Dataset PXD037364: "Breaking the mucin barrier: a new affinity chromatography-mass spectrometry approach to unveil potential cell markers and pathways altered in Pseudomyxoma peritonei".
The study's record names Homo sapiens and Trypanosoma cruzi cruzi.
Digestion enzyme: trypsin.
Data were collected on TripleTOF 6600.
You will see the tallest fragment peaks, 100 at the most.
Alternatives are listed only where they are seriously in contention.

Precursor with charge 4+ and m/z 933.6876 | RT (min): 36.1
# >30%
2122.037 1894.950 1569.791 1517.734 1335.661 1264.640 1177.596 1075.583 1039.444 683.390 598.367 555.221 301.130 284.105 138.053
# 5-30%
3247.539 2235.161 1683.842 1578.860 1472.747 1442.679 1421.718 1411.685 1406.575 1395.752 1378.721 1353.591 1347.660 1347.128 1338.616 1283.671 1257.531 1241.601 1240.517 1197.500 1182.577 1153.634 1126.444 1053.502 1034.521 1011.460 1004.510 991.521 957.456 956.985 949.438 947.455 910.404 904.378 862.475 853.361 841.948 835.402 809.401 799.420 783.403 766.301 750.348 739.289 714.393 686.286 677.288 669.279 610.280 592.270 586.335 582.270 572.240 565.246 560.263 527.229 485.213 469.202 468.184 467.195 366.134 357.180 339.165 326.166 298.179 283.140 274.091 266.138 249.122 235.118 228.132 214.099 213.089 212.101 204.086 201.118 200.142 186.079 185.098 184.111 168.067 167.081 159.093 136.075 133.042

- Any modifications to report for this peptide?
  Yes. Reportable: carbamidomethylation on C8 and carbamidomethylation on C13.

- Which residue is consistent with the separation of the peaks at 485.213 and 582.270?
  The step is 97.057; proline (P) has residue mass 97.053 and matches it.

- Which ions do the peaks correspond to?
  133.042 -> C(cam) immonium | 136.075 -> Y immonium | 159.093 -> W immonium | 213.089 -> int. PD | 235.118 -> int. PH | 284.105 -> b2-NH3 | 301.130 -> b2 | 467.195 -> b4-H2O | 468.184 -> b4-NH3 | 485.213 -> b4 | 555.221 -> int. PPAC[Carbamidomethyl]E | 565.246 -> b5-NH3 | 582.270 -> b5 | 598.367 -> y5 | 750.348 -> b7 | 841.948 -> y14 2+ | 862.475 -> y7 | 910.404 -> b8 | 991.521 -> y8 | 1004.510 -> y17 2+ | 1039.444 -> b9 | 1177.596 -> y9 | 1182.577 -> y31 3+ | 1241.601 -> y21 2+ | 1264.640 -> y10 | 1335.661 -> y11 | 1411.685 -> y24 2+ | 1472.747 -> y12 | 1569.791 -> y13 | 1894.950 -> y16 | 2122.037 -> y18 | 2235.161 -> y19 | 3247.539 -> y28

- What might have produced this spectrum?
  #1 WNPSPPAC[Carbamidomethyl]EPNSC[Carbamidomethyl]INLPDIPHASWETYPRPTK: 99%